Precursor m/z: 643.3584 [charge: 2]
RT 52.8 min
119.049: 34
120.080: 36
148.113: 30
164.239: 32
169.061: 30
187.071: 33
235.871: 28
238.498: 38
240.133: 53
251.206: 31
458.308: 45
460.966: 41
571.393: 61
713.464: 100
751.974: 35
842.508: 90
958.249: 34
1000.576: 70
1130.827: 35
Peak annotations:
- y(4), 458.308
- y(5) +L, 571.393
- y(7) +AA, 713.464
- y(8) +E, 842.508
- y(10) +SA, 1000.576
- b(2) +EG, 187.071
- b(2)-18, 169.061
Proposed sequence: EGVSAEAALGLLR
Estimated probability: 99%
Alternative assignments: none close
Modified residues: none
Calculated monoisotopic mass: 1284.7038 Da
Precursor mass error: -1.2 ppm
Share of listed intensity explained: 50%
Bond coverage: 6 of 12
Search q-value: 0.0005
Measured neutral mass: 1284.702 Da
Stretches of unproven order: E1-G2, S4-A5, G10-R13

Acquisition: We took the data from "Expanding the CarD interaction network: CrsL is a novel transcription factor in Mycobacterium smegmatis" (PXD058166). Sample organism: Mycolicibacterium smegmatis. Sample details: material: cells; genotype: CarD-FLAG; treatment: anhydrotetracycline induction; dose: 1 ng/mL anhydrotetracycline; time: stationary phase (24 h); medium: Middlebrook 7H9 with 0.2% glycerol and 0.05% Tween 80; extract: anti-FLAG immunoprecipitation eluate. The digest was prepared with trypsin. Acquired on Orbitrap Fusion Lumos with HCD.